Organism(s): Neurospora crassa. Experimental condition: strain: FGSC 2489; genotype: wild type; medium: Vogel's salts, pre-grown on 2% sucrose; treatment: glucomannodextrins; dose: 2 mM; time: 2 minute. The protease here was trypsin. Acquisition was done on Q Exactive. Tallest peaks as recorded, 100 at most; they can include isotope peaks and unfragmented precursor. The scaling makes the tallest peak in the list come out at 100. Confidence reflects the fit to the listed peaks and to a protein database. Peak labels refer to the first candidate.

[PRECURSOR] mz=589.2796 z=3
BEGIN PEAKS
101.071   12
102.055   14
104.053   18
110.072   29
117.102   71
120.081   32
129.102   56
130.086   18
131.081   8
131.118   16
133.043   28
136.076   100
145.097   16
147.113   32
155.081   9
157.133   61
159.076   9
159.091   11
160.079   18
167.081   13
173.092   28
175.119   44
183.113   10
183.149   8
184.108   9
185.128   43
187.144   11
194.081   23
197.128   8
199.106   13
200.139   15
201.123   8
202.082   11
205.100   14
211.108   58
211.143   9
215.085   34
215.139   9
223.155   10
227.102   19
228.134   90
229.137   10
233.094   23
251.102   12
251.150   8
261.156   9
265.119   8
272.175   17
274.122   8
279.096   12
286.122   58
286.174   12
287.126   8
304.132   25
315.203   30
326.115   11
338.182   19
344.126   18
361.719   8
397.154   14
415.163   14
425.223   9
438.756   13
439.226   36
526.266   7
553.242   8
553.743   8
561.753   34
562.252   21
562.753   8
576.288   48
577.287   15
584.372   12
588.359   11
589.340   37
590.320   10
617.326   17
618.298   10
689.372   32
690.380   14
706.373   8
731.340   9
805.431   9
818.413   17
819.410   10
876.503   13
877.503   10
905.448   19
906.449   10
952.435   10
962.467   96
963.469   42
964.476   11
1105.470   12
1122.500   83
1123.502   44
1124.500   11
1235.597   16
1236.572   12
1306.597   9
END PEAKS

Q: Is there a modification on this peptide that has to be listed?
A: Yes, carbamidomethylation on C7.

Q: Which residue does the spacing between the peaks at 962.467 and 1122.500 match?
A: The residue mass of cysteine (C) with carbamidomethylation is 160.031, which matches the gap of 160.033.

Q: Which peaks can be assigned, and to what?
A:
y(1) +R: 175.119
y(2) +Y: 338.182
y(3) +T: 439.226
y(4) +H: 576.288
y(5) +L: 689.372
y(6) +E: 818.413
y(7) +S: 905.448
y(8) +G: 962.467
y(9) +C(cam): 1122.500
y(9)++: 561.753
y(10)++ +L: 618.298
b(2) +VQ: 228.134
y(9)-NH3: 1105.470
y(9)-NH3++: 553.242
b(2)-NH3: 211.108
a(2): 200.139
TA-CO internal: 145.097
TA-H2O internal: 155.081
AL-CO internal: 157.133
TA internal: 173.092
AL internal: 185.128
MT-CO internal: 205.100
MT-H2O internal: 215.085
LH-CO internal: 223.155
MT internal: 233.094
LH internal: 251.150
TY internal: 265.119
LC(cam) internal: 274.122
MTA-H2O internal: 286.122
TAL internal: 286.174
MTA internal: 304.132
imm. Q: 101.071
imm. E: 102.055
imm. M: 104.053
imm. H: 110.072
imm. C(cam): 133.043
imm. Y: 136.076
b(2) isotope: 229.137
MTA-H2O internal isotope: 287.126
y(9)-NH3++ isotope: 553.743
y(9)++ isotope: 562.252
y(9)++ 2nd isotope: 562.753
y(4) isotope: 577.287
y(5) isotope: 690.380
y(6) isotope: 819.410
y(7) isotope: 906.449
y(8) isotope: 963.469
y(8) 2nd isotope: 964.476
y(9) isotope: 1123.502
y(9) 2nd isotope: 1124.500

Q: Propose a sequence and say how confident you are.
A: {"VQMTALC(cam)GSELHTYR": 0.90}